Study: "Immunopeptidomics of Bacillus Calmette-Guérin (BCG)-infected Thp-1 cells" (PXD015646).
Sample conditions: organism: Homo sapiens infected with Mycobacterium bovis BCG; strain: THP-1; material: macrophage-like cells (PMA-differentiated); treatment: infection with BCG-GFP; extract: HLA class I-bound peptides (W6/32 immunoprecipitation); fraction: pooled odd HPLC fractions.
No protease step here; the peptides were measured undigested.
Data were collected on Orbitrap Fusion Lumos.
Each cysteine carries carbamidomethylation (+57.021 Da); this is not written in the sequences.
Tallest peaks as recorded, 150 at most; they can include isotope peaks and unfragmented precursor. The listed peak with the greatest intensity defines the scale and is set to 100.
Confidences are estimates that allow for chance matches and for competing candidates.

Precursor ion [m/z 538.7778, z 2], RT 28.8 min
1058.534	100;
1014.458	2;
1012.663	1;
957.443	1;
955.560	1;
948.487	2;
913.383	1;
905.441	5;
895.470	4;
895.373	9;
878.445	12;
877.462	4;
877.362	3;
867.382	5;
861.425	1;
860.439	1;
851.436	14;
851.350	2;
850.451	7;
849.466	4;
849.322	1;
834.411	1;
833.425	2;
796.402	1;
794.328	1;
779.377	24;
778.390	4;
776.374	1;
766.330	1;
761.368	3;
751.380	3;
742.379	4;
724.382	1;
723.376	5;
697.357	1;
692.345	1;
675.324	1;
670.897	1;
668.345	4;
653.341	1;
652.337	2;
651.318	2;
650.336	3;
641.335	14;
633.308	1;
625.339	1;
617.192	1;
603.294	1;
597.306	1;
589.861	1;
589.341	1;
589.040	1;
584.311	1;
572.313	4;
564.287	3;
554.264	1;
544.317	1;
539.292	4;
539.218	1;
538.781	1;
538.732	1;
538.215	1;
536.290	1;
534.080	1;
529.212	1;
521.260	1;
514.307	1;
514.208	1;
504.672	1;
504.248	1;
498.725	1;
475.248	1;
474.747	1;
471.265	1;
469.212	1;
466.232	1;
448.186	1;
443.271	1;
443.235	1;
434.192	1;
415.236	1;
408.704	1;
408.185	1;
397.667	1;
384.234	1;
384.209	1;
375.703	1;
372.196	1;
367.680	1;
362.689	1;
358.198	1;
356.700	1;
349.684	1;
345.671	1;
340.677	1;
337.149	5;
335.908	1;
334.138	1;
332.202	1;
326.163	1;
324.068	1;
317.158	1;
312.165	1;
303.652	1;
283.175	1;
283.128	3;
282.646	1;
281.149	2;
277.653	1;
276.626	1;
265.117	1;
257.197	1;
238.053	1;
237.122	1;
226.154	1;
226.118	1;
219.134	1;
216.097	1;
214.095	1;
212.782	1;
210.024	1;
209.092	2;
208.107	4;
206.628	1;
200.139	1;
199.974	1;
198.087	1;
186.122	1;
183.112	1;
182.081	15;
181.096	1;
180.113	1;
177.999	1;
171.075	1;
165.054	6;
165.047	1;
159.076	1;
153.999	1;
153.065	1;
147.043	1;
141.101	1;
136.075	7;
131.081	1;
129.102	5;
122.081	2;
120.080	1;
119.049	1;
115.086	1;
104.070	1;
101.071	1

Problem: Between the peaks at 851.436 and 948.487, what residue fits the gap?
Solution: That is a gap of 97.051, so it matches proline (P) (residue mass 97.053).

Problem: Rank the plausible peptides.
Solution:
1) QPQARSQVY, probability 0.99

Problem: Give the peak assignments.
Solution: 101.071 = a1, 136.075 = Imm-Y, 182.081 = y1, 208.107 = b2-H2O, 209.092 = b2-NH3, 226.118 = b2, 281.149 = y2, 282.646 = b5-NH3++, 326.163 = b6-NH3++, 337.149 = b3-NH3, 372.196 = internal-RSQ, 408.185 = b4-NH3, 443.235 = internal-QARS, 466.232 = y8-NH3++, 471.265 = internal-RSQV, 474.747 = y8++, 564.287 = b5-NH3, 650.336 = b6-H2O, 651.318 = b6-NH3, 652.337 = y5, 653.341 = y5 iso1, 668.345 = b6, 723.376 = y6, 724.382 = y6 iso1, 778.390 = b7-H2O, 779.377 = b7-NH3, 796.402 = b7, 833.425 = y7-H2O, 834.411 = y7-NH3, 851.436 = y7, 877.462 = b8-H2O, 878.445 = b8-NH3, 895.470 = b8, 948.487 = y8

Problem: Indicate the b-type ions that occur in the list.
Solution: b2, b6, b7 and b8.

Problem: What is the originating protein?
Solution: Retinoblastoma-like protein 2 (RBL2, Q08999, Homo sapiens), residues 919 to 927.

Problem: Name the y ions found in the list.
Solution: y1, y2, y5, y6, y7 and y8.